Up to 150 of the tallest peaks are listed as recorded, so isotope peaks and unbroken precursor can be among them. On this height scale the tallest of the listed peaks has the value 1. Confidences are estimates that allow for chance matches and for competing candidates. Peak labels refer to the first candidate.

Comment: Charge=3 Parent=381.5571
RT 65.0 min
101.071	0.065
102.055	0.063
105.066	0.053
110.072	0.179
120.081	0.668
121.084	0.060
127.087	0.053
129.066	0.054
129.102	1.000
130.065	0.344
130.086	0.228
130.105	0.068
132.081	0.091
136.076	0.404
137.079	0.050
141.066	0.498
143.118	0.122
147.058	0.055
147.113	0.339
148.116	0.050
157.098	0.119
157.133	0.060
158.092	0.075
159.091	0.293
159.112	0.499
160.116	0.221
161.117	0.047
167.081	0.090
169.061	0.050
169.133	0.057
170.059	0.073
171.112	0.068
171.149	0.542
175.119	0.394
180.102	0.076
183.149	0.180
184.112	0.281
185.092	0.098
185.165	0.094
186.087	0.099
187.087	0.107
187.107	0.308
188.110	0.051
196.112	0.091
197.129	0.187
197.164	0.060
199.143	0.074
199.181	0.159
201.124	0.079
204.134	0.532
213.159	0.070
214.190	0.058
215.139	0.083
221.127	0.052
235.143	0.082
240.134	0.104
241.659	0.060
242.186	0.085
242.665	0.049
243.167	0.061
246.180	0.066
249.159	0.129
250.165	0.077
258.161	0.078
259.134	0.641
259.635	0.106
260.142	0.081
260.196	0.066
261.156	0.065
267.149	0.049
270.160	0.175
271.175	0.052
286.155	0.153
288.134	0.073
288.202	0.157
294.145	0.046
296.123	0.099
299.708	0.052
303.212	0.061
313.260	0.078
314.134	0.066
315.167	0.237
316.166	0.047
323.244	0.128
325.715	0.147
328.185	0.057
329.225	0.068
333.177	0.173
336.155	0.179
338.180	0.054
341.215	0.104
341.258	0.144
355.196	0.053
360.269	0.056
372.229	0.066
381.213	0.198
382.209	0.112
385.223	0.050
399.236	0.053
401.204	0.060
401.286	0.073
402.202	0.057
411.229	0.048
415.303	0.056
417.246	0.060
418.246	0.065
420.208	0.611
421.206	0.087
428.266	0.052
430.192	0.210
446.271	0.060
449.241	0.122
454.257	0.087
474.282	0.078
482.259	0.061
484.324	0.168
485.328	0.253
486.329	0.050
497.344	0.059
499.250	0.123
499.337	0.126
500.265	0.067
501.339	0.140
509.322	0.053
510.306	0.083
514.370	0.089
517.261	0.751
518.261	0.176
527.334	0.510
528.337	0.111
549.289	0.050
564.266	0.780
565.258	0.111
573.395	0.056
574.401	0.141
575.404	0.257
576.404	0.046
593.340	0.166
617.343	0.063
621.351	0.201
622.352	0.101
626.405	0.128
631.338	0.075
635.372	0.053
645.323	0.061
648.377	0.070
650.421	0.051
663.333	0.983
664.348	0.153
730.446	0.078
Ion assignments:
y1 204.134
y2 333.177
y3 420.208
y4 517.261
y4^2 259.134
b2 242.186
b3 341.258
b4 527.334
b5 626.405
y1-17 187.107
y2-18 315.167
y3-18 402.202
y4-18 499.250
b3-18 323.244
b4-18 509.322
b4-17 510.306
a2 214.190
a3 313.260
a4 499.337
int. PSE-18 296.123
int. PSE 314.134
int. VWV 385.223
int. LVW 399.236
immonium E 102.055
immonium W 159.091
y1-17 M+1 188.110
y4^2 M+1 259.635
y4 M+1 518.261
b4 M+1 528.337
Best match: KLVWVPSEK[+57.0215]
ID confidence: 50%
Runners-up: KLVWVPSE[+57.0215]K (prob. 25%)
The doubt is over which residue is modified.
Measured neutral mass: 1141.649 Da

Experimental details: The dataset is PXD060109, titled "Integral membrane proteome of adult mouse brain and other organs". Sampled organism(s): Mus musculus. Sample details: genotype: wild type; material: bladder; extract: integral membrane fraction (carbonate-extracted); time: adult. The proteins had been digested by trypsin.